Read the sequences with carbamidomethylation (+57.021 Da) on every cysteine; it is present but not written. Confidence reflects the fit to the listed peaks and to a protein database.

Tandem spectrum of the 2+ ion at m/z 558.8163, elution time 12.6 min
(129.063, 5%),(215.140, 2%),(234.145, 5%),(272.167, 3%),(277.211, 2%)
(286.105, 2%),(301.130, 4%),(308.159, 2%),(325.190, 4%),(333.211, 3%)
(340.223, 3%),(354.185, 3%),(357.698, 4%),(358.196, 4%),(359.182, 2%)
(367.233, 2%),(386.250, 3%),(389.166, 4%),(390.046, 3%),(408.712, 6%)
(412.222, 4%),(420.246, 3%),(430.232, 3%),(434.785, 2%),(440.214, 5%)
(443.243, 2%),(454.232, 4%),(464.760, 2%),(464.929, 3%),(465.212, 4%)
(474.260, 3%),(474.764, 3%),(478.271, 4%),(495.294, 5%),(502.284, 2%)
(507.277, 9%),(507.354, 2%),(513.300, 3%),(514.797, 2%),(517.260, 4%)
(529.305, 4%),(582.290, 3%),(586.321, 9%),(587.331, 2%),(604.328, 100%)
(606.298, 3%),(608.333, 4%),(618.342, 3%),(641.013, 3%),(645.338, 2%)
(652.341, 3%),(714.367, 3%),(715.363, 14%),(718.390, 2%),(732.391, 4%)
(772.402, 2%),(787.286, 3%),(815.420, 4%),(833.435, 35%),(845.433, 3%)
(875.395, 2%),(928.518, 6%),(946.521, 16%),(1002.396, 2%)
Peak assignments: 215.140 = internal LT, 234.145 = y2, 333.211 = y3, 357.698 = y7-H2O(2+), 367.233 = b4-H2O, 408.712 = y8-NH3(2+), 420.246 = y4, 464.760 = y9-H2O(2+), 495.294 = b5-H2O, 507.277 = y5, 513.300 = b5, 586.321 = y6-H2O, 604.328 = y6, 714.367 = y7-H2O, 715.363 = y7-NH3, 732.391 = y7, 815.420 = y8-H2O, 833.435 = y8, 928.518 = y9-H2O, 946.521 = y9
Leading candidate: AVLTQPSSVSK [99%]
Theoretical neutral mass: 1115.6186 Da; Error: -0.5 ppm; Observed mass: 1115.618 Da; Order not fixed by the main ion series: A1-V2, S10-K11

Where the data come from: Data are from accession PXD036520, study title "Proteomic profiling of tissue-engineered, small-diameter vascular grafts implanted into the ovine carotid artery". The sample is from Ovis aries. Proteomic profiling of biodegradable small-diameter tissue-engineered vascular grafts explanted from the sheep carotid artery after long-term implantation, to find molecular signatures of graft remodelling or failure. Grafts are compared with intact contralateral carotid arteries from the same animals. Peptides were produced with trypsin as the protease. The spectra were recorded on timsTOF Pro.